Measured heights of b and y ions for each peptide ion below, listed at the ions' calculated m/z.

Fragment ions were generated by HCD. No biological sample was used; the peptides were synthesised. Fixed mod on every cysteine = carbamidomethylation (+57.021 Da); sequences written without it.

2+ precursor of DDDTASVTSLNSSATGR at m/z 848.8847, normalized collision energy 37
175.119, 90 y1; 231.061, 280 b2; 232.140, 80 y2; 333.188, 70 y3
346.088, 200 b3; 404.225, 70 y4; 447.136, 220 b4; 491.257, 100 y5
518.173, 60 b5; 578.289, 160 y6; 605.205, 40 b6; 692.332, 290 y7
704.273, 20 b7; 805.416, 180 y8; 892.448, 430 y9; 993.496, 999 y10
1092.564, 290 y11; 1179.596, 549 y12; 1250.634, 170 y13; 1351.681, 20 y14

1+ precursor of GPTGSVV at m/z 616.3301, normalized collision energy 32
155.081, 589 b2; 217.155, 285 y2; 256.129, 981 b3; 313.151, 642 b4
361.208, 54 y4; 400.183, 945 b5; 499.251, 999 b6; 559.309, 125 y6

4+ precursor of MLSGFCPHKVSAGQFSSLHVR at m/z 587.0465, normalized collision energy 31
175.119, 300 y1; 206.127, 30 y3++; 245.132, 400 b2; 262.669, 40 y4++
274.187, 110 y2; 306.185, 40 y5++; 332.164, 50 b3; 349.701, 160 y6++
411.246, 320 y3; 423.235, 170 y7++; 487.264, 60 y8++; 515.775, 70 y9++
518.283, 90 y14+++; 524.330, 160 y4; 536.254, 90 b5; 550.634, 80 y15+++
551.294, 90 y10++; 594.810, 100 y11++; 603.977, 120 y16+++; 611.362, 410 y5
653.000, 50 y17+++; 658.318, 40 b12++; 672.007, 170 y18+++; 691.333, 50 b19+++
698.394, 999 y6; 701.018, 909 y19+++; 708.391, 220 y13++; 724.356, 50 b20+++
738.713, 210 y20+++; 776.921, 180 y14++; 825.447, 599 y15++; 845.463, 659 y7
905.462, 90 y16++; 973.521, 120 y8; 978.997, 30 y17++; 1007.507, 70 y18++
1030.543, 210 y9; 1051.023, 80 y19++; 1101.580, 80 y10; 1188.612, 130 y11
1287.680, 70 y12; 1415.775, 40 y13

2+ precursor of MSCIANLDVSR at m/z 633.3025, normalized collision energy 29
175.119, 50 y1; 219.080, 60 b2; 262.151, 60 y2; 361.219, 120 y3
379.110, 210 b3; 476.246, 190 y4; 492.194, 30 b4; 524.266, 80 y9++
563.232, 10 b5; 567.782, 10 y10++; 589.330, 110 y5; 703.373, 370 y6
774.410, 999 y7; 790.359, 10 b7; 887.495, 390 y8; 1047.525, 180 y9
1134.557, 130 y10

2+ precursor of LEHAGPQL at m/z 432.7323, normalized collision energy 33
132.102, 310 y1; 226.119, 100 b4++; 243.134, 110 b2; 254.629, 30 b5++
260.160, 20 y2; 303.156, 120 b6++; 311.669, 350 y6++; 357.213, 20 y3
367.185, 30 b7++; 380.193, 350 b3; 414.235, 10 y4; 451.230, 200 b4
508.251, 999 b5; 605.304, 120 b6; 622.331, 230 y6; 733.363, 180 b7
751.373, 20 y7

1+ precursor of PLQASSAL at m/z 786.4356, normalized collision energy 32
203.139, 20 y2; 211.144, 300 b2; 339.203, 999 b3; 410.240, 430 b4
497.272, 190 b5; 576.299, 60 y6; 584.304, 90 b6; 655.341, 110 b7
689.383, 20 y7

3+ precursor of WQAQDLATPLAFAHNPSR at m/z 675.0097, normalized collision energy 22
315.145, 240 b2; 359.204, 10 y3; 386.182, 60 b3; 473.247, 10 y4
514.241, 20 b4; 555.296, 80 y10++; 605.820, 60 y11++; 610.306, 30 y5
641.339, 120 y12++; 681.343, 30 y6; 697.881, 100 y13++; 755.394, 130 y14++
819.423, 180 y15++; 854.942, 999 y16++; 899.448, 10 y8; 918.971, 60 y17++
1109.585, 40 y10

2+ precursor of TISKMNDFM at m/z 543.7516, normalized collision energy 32
150.058, 749 y1; 215.139, 460 b2; 297.127, 200 y2; 302.171, 20 b3
338.178, 20 b6++; 395.692, 30 b7++; 430.266, 40 b4; 561.307, 80 b5
657.237, 60 y5; 675.349, 70 b6; 785.332, 90 y6; 790.376, 669 b7
872.364, 999 y7; 937.445, 50 b8; 985.448, 40 y8

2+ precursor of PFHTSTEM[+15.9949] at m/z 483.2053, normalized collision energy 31
166.053, 999 y1; 295.096, 90 y2; 382.187, 260 b3; 483.235, 150 b4
570.267, 60 b5; 671.315, 70 b6; 800.357, 100 b7